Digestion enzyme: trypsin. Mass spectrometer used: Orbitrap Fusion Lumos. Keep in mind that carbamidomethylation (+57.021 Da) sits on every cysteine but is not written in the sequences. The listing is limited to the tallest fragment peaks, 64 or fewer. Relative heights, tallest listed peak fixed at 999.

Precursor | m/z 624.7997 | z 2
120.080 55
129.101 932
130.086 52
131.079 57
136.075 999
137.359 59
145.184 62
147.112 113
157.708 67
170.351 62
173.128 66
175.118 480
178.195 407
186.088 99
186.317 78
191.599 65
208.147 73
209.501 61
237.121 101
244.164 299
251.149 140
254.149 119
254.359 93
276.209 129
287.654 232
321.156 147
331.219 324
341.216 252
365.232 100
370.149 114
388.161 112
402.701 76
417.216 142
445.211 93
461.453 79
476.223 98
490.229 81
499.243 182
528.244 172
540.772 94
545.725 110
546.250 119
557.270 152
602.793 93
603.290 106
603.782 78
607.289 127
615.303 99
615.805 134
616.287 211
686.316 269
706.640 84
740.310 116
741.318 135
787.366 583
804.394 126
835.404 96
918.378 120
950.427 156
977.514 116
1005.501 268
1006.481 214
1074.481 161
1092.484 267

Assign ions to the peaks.
175.12 -> y1, 331.22 -> y2, 804.39 -> y6, 402.70 -> y6(2+), 540.77 -> y8(2+), 445.21 -> b4, 546.25 -> b5, 918.38 -> b8, 1074.48 -> b9, 557.27 -> y4-NH3, 686.32 -> y5-NH3, 787.37 -> y6-NH3, 950.43 -> y7-NH3, 528.24 -> b5-H2O, 254.15 -> a3, 615.81 -> parent-H2O(2+), 616.29 -> parent-NH3(2+), 136.08 -> Y immonium

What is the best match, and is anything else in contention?
[Gln->pyro-Glu]-QGIYTENERR (very strong)

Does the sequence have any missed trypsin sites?
No cut occurred after R9, so the count is 1.

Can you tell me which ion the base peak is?
For m/z 136.075, the assignment is Y immonium: the immonium ion of tyrosine.

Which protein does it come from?
G-protein coupled receptor 143 (GPR143, P51810), residues 228 to 237.